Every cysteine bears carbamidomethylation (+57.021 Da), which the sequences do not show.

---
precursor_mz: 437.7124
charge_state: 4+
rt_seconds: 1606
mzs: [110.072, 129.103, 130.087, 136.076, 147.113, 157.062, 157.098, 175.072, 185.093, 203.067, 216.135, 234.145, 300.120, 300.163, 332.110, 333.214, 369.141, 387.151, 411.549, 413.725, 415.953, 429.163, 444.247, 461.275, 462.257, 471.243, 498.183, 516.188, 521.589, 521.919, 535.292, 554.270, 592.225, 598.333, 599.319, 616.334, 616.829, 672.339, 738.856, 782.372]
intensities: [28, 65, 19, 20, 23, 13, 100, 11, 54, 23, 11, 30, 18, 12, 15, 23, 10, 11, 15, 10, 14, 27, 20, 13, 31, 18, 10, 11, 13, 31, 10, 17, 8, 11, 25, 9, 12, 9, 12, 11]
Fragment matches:
147.11 → y1 +K
234.15 → y2 +S
333.21 → y3 +V
462.26 → y4 +Q(+0.98)
599.32 → y5 +H
300.16 → y5(2+)
413.73 → y7(2+) +NL
471.24 → y8(2+) +D
535.29 → y9(2+) +K
616.83 → y10(2+) +Y
411.55 → y10(3+)
738.86 → y12(2+) +DE
782.37 → y13(2+) +S
521.92 → y13(3+)
554.27 → y14(3+) +P
415.95 → y14(4+)
185.09 → b2 +SP
387.15 → b4 +SD
516.19 → b5 +E
129.10 → y1-18
130.09 → y1-17
216.14 → y2-18
444.25 → y4-18
672.34 → y11-18(2+)
369.14 → b4-18
498.18 → b5-18
157.10 → a2
175.07 → int(SD-28)
203.07 → int(SD)
300.12 → int(PSD)
332.11 → int(SDE)
429.16 → int(PSDE)
592.23 → int(PSDEY)
110.07 → Imm-H
136.08 → Imm-Y
Assignment: SPSDEYKDNLHQ(+0.98)VSK
Confidence in the match: likely
Close rivals: SPSDEYKDN(+0.98)LHQVSK (long shot)
From protein: mRNA turnover protein 4 homolog (MRTO4, Q9UKD2)
Protein positions: 80-94
Precursor neutral mass: 1746.820 Da

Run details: Species: Homo sapiens. The digestion used trypsin. Fragmented using HCD.